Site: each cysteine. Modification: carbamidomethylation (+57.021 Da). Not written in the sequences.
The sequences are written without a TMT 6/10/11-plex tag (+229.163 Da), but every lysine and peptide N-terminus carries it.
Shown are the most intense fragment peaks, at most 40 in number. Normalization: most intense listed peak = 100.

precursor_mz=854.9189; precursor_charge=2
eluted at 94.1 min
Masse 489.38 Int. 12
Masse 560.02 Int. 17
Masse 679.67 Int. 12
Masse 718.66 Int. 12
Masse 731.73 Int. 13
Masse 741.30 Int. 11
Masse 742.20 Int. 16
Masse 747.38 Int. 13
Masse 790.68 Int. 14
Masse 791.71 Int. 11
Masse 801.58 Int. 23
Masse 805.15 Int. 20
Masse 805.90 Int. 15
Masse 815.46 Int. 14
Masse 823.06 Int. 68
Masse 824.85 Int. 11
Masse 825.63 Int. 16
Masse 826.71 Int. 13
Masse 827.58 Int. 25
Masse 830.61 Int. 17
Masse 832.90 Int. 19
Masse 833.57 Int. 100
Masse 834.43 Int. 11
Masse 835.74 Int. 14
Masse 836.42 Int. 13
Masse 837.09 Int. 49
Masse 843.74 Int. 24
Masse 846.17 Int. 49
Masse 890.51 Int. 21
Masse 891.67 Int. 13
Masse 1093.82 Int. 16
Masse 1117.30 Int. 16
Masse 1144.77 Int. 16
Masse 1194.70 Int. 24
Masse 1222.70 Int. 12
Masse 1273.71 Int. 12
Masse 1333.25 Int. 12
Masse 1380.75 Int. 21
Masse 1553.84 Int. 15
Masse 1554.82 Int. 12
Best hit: VGEAQETAEEFNR 90%
Modified residues: only the fixed ones
Formula: C69[13C]4H114N19[15N]O27
Calculated monoisotopic mass: 1707.8267 Da
Share of listed intensity explained: 20%
Bonds covered: 5 of 12
Organism: Mus musculus
Observed mass: 1707.823 Da
Residues whose order the peaks leave open: G2-E3, A4-E6, T7-E9, F11-R13
Assigned peaks:
825.63 → b6-H2O
843.74 → b6
846.17 → parent-H2O++
1144.77 → b9
1194.70 → y10
1273.71 → b10
1380.75 → y12

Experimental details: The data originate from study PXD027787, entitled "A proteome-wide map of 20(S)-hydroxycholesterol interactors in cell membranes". Biological source: Mus musculus. Experimental condition: strain: NIH3T3; material: cell lysate; extract: biotinylated 20(S)-hydroxycholesterol probe pulldown; method: TMT10plex labelling, real-time search. The digest was prepared with trypsin. Fragmentation type: CID. Low-resolution MS/MS; allow 0.5 m/z on fragment masses.